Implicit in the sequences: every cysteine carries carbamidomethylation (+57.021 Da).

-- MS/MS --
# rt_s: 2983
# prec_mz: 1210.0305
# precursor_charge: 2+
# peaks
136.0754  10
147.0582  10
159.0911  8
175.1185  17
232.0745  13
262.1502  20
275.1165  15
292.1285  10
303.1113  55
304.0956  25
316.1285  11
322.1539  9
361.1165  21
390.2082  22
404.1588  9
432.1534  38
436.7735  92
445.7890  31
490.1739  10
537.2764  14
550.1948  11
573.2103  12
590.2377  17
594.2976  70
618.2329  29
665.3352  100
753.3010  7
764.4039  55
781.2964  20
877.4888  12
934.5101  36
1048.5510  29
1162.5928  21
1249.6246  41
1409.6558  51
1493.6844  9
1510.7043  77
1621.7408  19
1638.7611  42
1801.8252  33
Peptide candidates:
1. [Carbamyl]-AGMEWYQTCSNNGLVAGFQSR [very high]
Modified residues: carbamylation on the N-terminus
Elemental formula: C102H151N31O34S2
Calculated mass: 2418.0481 Da
Precursor mass error: -0.7 ppm
Share of listed intensity explained: 79%
Backbone bonds with an ion: 18 of 20
Neutral mass: 2418.046 Da
Ion assignments: immonium Y (136.0754); immonium W (159.0911); y_1 (175.1185); y_2 (262.1502); a_3 (275.1165); internal YQ (292.1285); b_3 (303.1113); internal EW (316.1285); y_3 (390.2082); a_4 (404.1588); b_4 (432.1534); y_4 (537.2764); a_5 (590.2377); y_5 (594.2976); b_5 (618.2329); y_6 (665.3352); a_6 (753.3010); y_7 (764.4039); b_6 (781.2964); y_8 (877.4888); y_9 (934.5101); y_10 (1048.5510); y_11 (1162.5928); y_12 (1249.6246); y_13 (1409.6558); y_14-NH3 (1493.6844); y_14 (1510.7043); y_15-NH3 (1621.7408); y_15 (1638.7611); y_16 (1801.8252)

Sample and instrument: The sample was taken from Homo sapiens. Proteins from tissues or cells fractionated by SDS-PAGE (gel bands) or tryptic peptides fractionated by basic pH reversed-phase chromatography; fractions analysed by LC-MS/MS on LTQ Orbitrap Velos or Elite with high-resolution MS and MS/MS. Experimental condition: clinical group: histologically normal; time: adult; material: adrenal gland; extract: SDS-PAGE gel protein fractionation; method: gel fractionation, LTQ Orbitrap Velos; fraction: 24. Digest: trypsin. Fragmentation was carried out by HCD.